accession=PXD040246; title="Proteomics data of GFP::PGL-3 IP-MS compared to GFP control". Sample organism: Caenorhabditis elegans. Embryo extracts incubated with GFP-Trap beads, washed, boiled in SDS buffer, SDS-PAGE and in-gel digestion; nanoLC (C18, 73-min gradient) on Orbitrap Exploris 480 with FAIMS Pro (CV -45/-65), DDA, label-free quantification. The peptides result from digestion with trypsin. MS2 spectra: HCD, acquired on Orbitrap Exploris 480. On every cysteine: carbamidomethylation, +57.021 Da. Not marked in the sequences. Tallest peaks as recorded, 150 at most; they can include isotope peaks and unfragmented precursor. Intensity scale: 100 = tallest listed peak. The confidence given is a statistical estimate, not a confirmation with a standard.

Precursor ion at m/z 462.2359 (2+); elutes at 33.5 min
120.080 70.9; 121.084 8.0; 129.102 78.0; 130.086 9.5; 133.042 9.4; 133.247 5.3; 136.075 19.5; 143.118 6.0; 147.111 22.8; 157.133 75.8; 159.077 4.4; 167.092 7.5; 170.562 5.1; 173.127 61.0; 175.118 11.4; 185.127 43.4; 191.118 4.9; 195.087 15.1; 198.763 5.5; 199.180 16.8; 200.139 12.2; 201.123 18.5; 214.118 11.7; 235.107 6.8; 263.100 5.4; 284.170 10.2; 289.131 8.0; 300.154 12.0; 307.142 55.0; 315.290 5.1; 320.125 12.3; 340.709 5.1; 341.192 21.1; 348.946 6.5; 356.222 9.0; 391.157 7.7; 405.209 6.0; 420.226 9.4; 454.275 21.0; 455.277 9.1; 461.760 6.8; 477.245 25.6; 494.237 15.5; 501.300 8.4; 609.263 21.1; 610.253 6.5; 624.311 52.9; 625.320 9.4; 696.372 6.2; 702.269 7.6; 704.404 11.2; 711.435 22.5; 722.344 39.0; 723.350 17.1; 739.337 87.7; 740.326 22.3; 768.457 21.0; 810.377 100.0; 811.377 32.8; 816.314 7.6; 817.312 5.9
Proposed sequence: IADFGLCK
Confidence in the match: confident, 99%
Elemental formula: C41H66N10O12S
Theoretical neutral mass: 922.4582 Da
Mass error: -1.1 ppm
Explained intensity: 59%
Backbone bonds with an ion: 7 of 7
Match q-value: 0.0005
Peak labels: 120.08: Imm-F; 121.08: Imm-F isotope; 129.10: y(1)-18; 130.09: y(1)-17; 133.04: Imm-C(cam); 147.11: y(1); 157.13: a(2); 185.13: b(2); 235.11: int DF-28; 263.10: int DF; 289.13: y(2)-18; 300.15: b(3); 307.14: y(2); 320.13: int DFG; 391.16: int ADFG; 420.23: y(3); 477.25: y(4); 624.31: y(5); 625.32: y(5) isotope; 739.34: y(6); 810.38: y(7); 811.38: y(7) isotope